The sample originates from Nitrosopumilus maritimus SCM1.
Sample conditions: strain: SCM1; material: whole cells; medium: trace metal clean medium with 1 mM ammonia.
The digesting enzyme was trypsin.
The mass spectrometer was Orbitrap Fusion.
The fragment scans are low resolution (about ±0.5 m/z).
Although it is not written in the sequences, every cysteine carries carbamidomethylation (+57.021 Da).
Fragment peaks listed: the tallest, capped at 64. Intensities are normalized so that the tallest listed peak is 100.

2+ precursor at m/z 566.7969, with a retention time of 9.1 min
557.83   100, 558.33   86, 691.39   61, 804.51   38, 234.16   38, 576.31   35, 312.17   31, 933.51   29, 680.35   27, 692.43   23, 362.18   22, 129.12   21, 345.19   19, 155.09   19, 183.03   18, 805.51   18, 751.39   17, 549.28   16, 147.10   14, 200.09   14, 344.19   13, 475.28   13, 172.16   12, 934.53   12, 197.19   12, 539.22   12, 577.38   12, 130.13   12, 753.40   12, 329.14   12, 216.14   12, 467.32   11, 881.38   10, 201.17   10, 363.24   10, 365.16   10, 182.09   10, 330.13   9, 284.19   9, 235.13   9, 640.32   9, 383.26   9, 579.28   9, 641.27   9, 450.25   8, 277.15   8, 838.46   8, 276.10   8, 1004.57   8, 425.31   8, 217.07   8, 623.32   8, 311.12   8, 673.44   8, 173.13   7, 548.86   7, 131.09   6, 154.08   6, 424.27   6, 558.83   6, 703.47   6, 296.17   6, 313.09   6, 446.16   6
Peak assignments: 147.10 is y1 +K | 234.16 is y2 +S | 362.18 is y3 +Q | 475.28 is y4 +I | 576.31 is y5 +T | 691.39 is y6 +D | 804.51 is y7 +L | 933.51 is y8 +E | 467.32 is y8++ | 1004.57 is y9 +A | 200.09 is b2 +QA | 329.14 is b3 +E | 129.12 is y1-H2O | 216.14 is y2-H2O | 344.19 is y3-H2O | 345.19 is y3-NH3 | 673.44 is y6-H2O | 182.09 is b2-H2O | 183.03 is b2-NH3 | 311.12 is b3-H2O | 312.17 is b3-NH3 | 424.27 is b4-H2O | 425.31 is b4-NH3 | 539.22 is b5-H2O | 640.32 is b6-H2O | 753.40 is b7-H2O | 881.38 is b8-H2O | 172.16 is a2 | 557.83 is parent-H2O++ | 577.38 is y5 13C | 692.43 is y6 13C | 805.51 is y7 13C | 934.53 is y8 13C
Candidate peptides: {"QAELDTIQSK": 0.99}
Mods: none
Elemental formula: C47H81N13O19
Theoretical neutral mass: 1131.5772 Da
Matched intensity: 64%
Cleavages seen: 9 of 9
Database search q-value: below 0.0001
Protein's organism: Nitrosopumilus maritimus
Observed mass: 1131.579 Da
Stretches of unproven order: none